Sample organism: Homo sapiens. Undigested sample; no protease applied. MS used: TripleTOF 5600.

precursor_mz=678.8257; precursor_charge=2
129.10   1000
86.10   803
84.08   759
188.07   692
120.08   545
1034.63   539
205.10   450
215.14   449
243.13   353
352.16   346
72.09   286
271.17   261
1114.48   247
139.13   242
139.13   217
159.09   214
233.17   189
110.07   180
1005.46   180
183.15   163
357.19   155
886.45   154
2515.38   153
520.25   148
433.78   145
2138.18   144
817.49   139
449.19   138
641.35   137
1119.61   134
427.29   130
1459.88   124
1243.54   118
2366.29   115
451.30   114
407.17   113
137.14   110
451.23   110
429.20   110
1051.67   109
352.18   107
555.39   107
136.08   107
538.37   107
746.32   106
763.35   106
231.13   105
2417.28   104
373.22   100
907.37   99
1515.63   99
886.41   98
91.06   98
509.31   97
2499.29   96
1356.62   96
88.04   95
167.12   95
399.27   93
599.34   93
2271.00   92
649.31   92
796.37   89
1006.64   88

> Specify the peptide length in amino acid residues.
Residues: 10.

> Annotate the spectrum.
y1 at 205.10, y2 at 352.16, y6 at 886.41, y8 at 1114.48, y9 at 1243.54, b2 at 243.13, b8 at 1005.46, a2 at 215.14, p at 1356.62, internal-NNK at 357.19, internal-YGW at 407.17, internal-NNKY at 520.25, imm(F) at 120.08, imm(Y) at 136.08, imm(W) at 159.09

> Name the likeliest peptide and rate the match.
IENNKYGWFW - 99%

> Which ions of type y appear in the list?
y1, y2, y6, y8 and y9.

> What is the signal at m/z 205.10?
Assignment for m/z 205.10: y1, i.e. the last residue (W), charge 1+.